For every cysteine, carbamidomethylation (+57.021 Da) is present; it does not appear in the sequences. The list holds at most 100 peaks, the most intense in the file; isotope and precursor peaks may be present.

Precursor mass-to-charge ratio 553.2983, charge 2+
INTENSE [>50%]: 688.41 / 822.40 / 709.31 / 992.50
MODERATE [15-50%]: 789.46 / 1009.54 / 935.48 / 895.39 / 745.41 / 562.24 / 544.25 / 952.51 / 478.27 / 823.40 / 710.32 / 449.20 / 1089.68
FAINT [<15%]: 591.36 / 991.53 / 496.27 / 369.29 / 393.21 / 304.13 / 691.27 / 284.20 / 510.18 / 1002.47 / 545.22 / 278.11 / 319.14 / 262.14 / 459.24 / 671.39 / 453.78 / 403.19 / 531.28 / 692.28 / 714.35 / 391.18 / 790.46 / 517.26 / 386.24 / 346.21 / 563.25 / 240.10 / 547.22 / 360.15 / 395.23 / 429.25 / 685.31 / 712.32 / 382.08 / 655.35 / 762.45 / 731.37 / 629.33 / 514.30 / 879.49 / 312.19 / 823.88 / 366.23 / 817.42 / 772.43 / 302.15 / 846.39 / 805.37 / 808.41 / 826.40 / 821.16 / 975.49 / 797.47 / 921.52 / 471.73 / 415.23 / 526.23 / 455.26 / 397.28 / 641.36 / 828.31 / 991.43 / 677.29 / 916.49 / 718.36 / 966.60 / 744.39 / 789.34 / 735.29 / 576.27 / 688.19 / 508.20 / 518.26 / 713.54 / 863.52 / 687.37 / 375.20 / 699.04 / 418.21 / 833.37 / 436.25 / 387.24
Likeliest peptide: LGLLFNGEDK, very strong, 99%
Theoretical neutral mass: 1104.5815 Da; Backbone bonds with an ion: 7 of 9; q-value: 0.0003
Annotated peaks: 262.14 y2, 284.20 b3, 369.29 a4, 375.20 LFN internal, 391.18 y3, 397.28 b4, 403.19 y7-NH3^2, 459.24 y8-H2O^2, 545.22 y5-NH3, 562.24 y5, 563.25 y5+i, 641.36 b6-NH3, 709.31 y6, 710.32 y6+i, 805.37 y7-NH3, 822.40 y7, 823.40 y7+i, 935.48 y8, 975.49 y9-NH3, 992.50 y9

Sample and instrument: The proteins had been digested by trypsin. Acquisition instrument: timsTOF Pro.